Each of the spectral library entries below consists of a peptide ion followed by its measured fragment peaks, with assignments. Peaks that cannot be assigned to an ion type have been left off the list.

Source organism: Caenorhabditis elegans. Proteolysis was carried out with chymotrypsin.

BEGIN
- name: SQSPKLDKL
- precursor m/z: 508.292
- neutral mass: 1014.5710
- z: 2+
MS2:
mz 132.102 abund 10 (y1)
mz 157.097 abund 5 (int(SP-CO))
mz 185.092 abund 7 (int(SP))
mz 188.103 abund 8 (a2)
mz 198.088 abund 7 (b2-H2O)
mz 199.072 abund 22 (b2-NH3)
mz 216.098 abund 100 (b2)
mz 226.155 abund 29 (int(PK))
mz 244.130 abund 8 (int(DK))
mz 260.197 abund 15 (y2)
mz 285.120 abund 7 (b3-H2O)
mz 295.177 abund 6 (int(SPK-H2O))
mz 303.130 abund 21 (b3)
mz 313.188 abund 19 (int(SPK))
mz 339.240 abund 12 (int(PKL))
mz 375.225 abund 11 (y3)
mz 426.272 abund 30 (int(SPKL))
mz 454.267 abund 29 (int(PKLD))
mz 470.298 abund 4 (y4-H2O)
mz 488.309 abund 16 (y4)
mz 582.362 abund 29 (int(PKLDK))
mz 616.404 abund 12 (y5)
mz 623.352 abund 3 (b6-H2O)
mz 641.363 abund 5 (b6)
mz 695.446 abund 7 (y6-H2O)
mz 713.457 abund 43 (y6)
mz 756.390 abund 11 (b7)
mz 782.479 abund 13 (y7-H2O)
mz 800.489 abund 54 (y7)
mz 884.486 abund 6 (b8)
END
Confidence: secure

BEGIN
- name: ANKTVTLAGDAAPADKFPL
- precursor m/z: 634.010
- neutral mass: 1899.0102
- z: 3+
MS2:
mz 229.155 abund 81 (y2)
mz 242.150 abund 6 (int(LAG))
mz 244.093 abund 18 (int(AGD))
mz 284.125 abund 25 (int(PAD))
mz 284.161 abund 50 (int(TVT-H2O))
mz 297.156 abund 9 (b3-NH3)
mz 302.171 abund 25 (int(TVT))
mz 315.130 abund 7 (int(AGDA))
mz 376.223 abund 9 (y3)
mz 391.199 abund 9 (int(DKF))
mz 400.237 abund 6 (b8^2)
mz 412.220 abund 60 (int(PADK))
mz 415.230 abund 6 (b4)
mz 462.236 abund 16 (int(ADKF))
mz 486.262 abund 11 (b10^2)
mz 496.288 abund 11 (b5-H2O)
mz 514.298 abund 8 (b5)
mz 559.288 abund 100 (int(PADKF))
mz 597.336 abund 7 (b6-H2O)
mz 615.346 abund 12 (b6)
mz 619.344 abund 6 (y5)
mz 690.384 abund 10 (y6)
mz 710.420 abund 11 (b7-H2O)
mz 728.431 abund 19 (b7)
mz 781.461 abund 7 (b8-H2O)
mz 787.435 abund 80 (y7)
mz 856.488 abund 6 (b9)
mz 971.514 abund 29 (b10)
mz 1042.550 abund 7 (b11)
mz 1113.590 abund 7 (b12)
END
Confidence: secure

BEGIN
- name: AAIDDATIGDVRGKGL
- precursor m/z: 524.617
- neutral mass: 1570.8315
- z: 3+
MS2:
mz 143.082 abund 13 (b2)
mz 157.134 abund 12 (int(AI-CO))
mz 159.077 abund 6 (int(DA-CO))
mz 171.113 abund 4 (y2-H2O)
mz 173.092 abund 6 (int(AT))
mz 185.129 abund 7 (int(AI))
mz 187.072 abund 13 (int(DA))
mz 201.124 abund 22 (int(ID-CO))
mz 229.119 abund 24 (int(ID))
mz 231.061 abund 18 (int(DD))
mz 270.109 abund 12 (int(DAT-H2O))
mz 288.119 abund 11 (int(DAT))
mz 300.156 abund 4 (int(AID))
mz 302.099 abund 17 (int(DDA))
mz 344.146 abund 9 (int(IDD))
mz 401.233 abund 6 (y8^2)
mz 403.146 abund 18 (int(DDAT))
mz 530.342 abund 4 (y5)
mz 629.410 abund 62 (y6)
mz 744.437 abund 12 (y7)
mz 801.458 abund 100 (y8)
mz 914.543 abund 59 (y9)
mz 1015.590 abund 34 (y10)
mz 1086.629 abund 14 (y11)
mz 1201.653 abund 9 (y12)
mz 1298.673 abund 5 (y13-H2O)
mz 1316.682 abund 19 (y13)
END
Confidence: secure

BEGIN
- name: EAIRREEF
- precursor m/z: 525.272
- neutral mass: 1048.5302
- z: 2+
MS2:
mz 102.055 abund 26 (a1)
mz 120.081 abund 32 (Imm-F)
mz 166.087 abund 45 (y1)
mz 173.092 abund 28 (a2)
mz 183.077 abund 14 (b2-H2O)
mz 201.087 abund 25 (b2)
mz 259.093 abund 6 (int(EE))
mz 277.119 abund 22 (y2-H2O)
mz 416.720 abund 9 (y6-NH3^2)
mz 425.229 abund 8 (y6^2)
mz 470.272 abund 6 (b4)
mz 580.273 abund 23 (y4)
mz 609.347 abund 9 (b5-NH3)
mz 626.374 abund 22 (b5)
mz 719.348 abund 35 (y5-NH3)
mz 727.422 abund 34 (a6)
mz 738.390 abund 27 (b6-NH3)
mz 755.418 abund 48 (b6)
mz 832.430 abund 33 (y6-NH3)
mz 856.465 abund 49 (a7)
mz 866.449 abund 7 (b7-H2O)
mz 867.431 abund 20 (b7-NH3)
mz 884.460 abund 100 (b7)
mz 920.496 abund 66 (y7)
END
Confidence: secure

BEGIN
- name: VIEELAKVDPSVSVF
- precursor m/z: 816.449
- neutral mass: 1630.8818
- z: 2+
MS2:
mz 159.113 abund 41 (int(SV-CO))
mz 166.086 abund 20 (y1)
mz 185.092 abund 10 (int(PS))
mz 185.165 abund 100 (a2)
mz 187.108 abund 33 (int(SV))
mz 200.139 abund 7 (int(AK))
mz 213.160 abund 58 (b2)
mz 215.139 abund 6 (int(IE-CO))
mz 243.134 abund 17 (int(IE))
mz 259.093 abund 16 (int(EE))
mz 265.155 abund 18 (y2)
mz 282.109 abund 7 (int(DPS-H2O))
mz 284.162 abund 6 (int(PSV))
mz 300.120 abund 5 (int(DPS))
mz 342.203 abund 17 (b3)
mz 371.193 abund 12 (int(PSVS))
mz 443.214 abund 10 (int(EELA))
mz 470.263 abund 7 (int(PSVSV))
mz 471.246 abund 36 (b4)
mz 485.261 abund 8 (int(IEEL))
mz 556.334 abund 9 (a5)
mz 584.330 abund 16 (b5)
mz 635.341 abund 9 (y6)
mz 655.368 abund 18 (b6)
mz 783.467 abund 7 (b7)
mz 864.519 abund 6 (b8-H2O)
mz 882.532 abund 37 (b8)
mz 977.538 abund 8 (y9)
mz 997.560 abund 71 (b9)
mz 1048.575 abund 9 (y10)
mz 1163.635 abund 26 (b11-H2O)
mz 1181.643 abund 20 (b11)
mz 1280.714 abund 7 (b12)
mz 1349.736 abund 18 (b13-H2O)
mz 1367.747 abund 9 (b13)
END
Confidence: secure